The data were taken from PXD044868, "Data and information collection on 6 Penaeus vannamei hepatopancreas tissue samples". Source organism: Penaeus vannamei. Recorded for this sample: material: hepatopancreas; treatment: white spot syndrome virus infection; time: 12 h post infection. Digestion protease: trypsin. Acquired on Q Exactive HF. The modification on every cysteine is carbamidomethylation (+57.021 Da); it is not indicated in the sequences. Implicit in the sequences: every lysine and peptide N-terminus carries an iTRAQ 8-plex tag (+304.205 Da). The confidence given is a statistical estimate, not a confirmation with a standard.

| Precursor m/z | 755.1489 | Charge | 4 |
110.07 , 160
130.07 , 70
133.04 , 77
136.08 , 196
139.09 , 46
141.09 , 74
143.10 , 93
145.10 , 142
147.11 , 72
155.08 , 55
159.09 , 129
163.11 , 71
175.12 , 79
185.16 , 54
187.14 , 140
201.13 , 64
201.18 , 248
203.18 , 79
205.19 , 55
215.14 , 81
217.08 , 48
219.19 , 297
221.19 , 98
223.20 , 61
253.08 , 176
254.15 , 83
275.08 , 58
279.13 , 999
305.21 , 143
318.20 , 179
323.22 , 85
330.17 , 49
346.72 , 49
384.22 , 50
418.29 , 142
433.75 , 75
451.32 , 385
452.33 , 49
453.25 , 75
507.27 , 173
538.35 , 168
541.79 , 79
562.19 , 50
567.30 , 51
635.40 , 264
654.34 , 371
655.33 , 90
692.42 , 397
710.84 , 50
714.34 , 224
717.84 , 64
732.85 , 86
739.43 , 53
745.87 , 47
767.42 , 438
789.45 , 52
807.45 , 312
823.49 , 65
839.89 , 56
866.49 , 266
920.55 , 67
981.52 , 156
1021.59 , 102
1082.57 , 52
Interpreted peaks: 451.32: y1+, 538.35: y2+, 635.40: y3+, 318.20: y3++, 692.42: y4+, 346.72: y4++, 807.45: y5+, 507.27: b2+, 654.34: b3+, 767.42: b4+, 866.49: b5+, 981.52: b6+, 1082.57: b7+, 739.43: a4+, 330.17: internal-TID, 133.04: imm C(cam)
Candidate sequences:
  SDFIVDTCNAGAGTLAVTIDGPSK (confident, 99%)
Mass error: +0.9 ppm; Bond coverage: 11 of 23; Protein's organism: Penaeus vannamei; Neutral mass: 3016.566 Da; Order not fixed by the main ion series: S1-D2, C8-I19